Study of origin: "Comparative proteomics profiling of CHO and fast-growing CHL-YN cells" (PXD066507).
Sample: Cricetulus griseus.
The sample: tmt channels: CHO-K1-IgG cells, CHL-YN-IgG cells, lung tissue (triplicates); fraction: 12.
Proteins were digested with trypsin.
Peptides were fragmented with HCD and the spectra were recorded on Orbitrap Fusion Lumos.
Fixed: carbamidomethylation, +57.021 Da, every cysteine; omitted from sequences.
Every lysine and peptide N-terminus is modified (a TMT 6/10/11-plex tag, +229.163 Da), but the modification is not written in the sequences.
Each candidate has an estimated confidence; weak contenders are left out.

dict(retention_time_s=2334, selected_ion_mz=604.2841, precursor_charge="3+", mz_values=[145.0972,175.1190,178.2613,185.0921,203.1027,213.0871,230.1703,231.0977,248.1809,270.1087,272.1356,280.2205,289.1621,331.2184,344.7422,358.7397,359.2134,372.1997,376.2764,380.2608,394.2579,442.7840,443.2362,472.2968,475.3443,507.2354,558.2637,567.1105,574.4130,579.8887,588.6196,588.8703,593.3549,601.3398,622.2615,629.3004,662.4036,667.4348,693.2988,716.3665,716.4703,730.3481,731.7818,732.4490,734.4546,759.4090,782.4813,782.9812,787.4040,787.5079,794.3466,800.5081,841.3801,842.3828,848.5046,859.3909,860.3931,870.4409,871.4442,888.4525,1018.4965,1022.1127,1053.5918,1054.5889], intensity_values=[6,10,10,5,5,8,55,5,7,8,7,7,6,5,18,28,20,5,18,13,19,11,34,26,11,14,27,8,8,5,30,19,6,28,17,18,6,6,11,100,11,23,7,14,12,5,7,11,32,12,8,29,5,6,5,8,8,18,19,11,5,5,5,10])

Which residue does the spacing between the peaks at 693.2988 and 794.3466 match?
For a gap of 101.0478, the match is threonine (T), with residue mass 101.0477.

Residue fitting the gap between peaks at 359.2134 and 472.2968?
The gap equals 113.0834 and corresponds to leucine or isoleucine (L/I), which has a residue mass of 113.0841.

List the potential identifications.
{"ELEDATETADAM(ox)NR": "99%"}

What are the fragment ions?
y1+ 175.12 | intact tag 230.17 | y2-NH3+ 272.14 | y2+ 289.16 | a1+ 331.22 | b1+ 359.21 | y3-CH4SO+ 372.20 | y4-CH4SO+ 443.24 | b2+ 472.30 | y4+ 507.24 | y5-CH4SO+ 558.26 | b3+ 601.34 | y5+ 622.26 | y6-CH4SO+ 629.30 | y6+ 693.30 | b4+ 716.37 | y7-CH4SO+ 730.35 | a5+ 759.41 | b5+ 787.40 | y7+ 794.35 | y8-CH4SO+ 859.39 | y8-CH4SO+ iso1 860.39 | b6-H2O+ 870.44 | b6-H2O+ iso1 871.44 | b6+ 888.45

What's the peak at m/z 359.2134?
The annotation at m/z 359.2134 is b1+, which stands for the first residue (E), charge 1+.

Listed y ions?
y1, y2, y4, y5, y6 and y7.